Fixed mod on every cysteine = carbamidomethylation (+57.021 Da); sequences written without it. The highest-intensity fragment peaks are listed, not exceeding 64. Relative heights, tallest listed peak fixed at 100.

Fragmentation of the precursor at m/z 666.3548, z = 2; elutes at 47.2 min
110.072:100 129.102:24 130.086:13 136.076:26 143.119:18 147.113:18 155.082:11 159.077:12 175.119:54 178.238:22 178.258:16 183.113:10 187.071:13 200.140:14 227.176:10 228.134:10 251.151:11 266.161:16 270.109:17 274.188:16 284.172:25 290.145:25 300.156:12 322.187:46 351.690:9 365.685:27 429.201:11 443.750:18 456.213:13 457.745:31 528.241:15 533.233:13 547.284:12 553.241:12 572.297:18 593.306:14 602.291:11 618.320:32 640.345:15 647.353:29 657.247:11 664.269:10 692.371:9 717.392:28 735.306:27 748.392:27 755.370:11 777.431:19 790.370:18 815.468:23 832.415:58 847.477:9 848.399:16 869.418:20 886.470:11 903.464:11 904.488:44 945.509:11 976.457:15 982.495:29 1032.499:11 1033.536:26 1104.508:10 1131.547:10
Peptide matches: {"AVQEGVTPEFVR": "high, 99%"}
PTMs: none
Molecular formula: C59H94N16O19
Calculated monoisotopic mass: 1330.6881 Da
Error: +5.2 ppm
Explained intensity: 21%
Bond coverage: 7 of 11
Fragment annotation: 175.119 (y1), 904.488 (y8), 647.353 (y5), 748.392 (y6), 1033.536 (y9), 572.297 (y10-H2O 2+), 143.119 (a2), 443.750 (y8-H2O 2+), 274.188 (y2), 886.470 (y8-H2O), 847.477 (y7)

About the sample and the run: The sample material stems from Moorella thermoacetica ATCC 39073. Recorded for this sample: strain: ATCC 39073. The protease here was trypsin. Instrument: Orbitrap Fusion Lumos (fragmentation by HCD).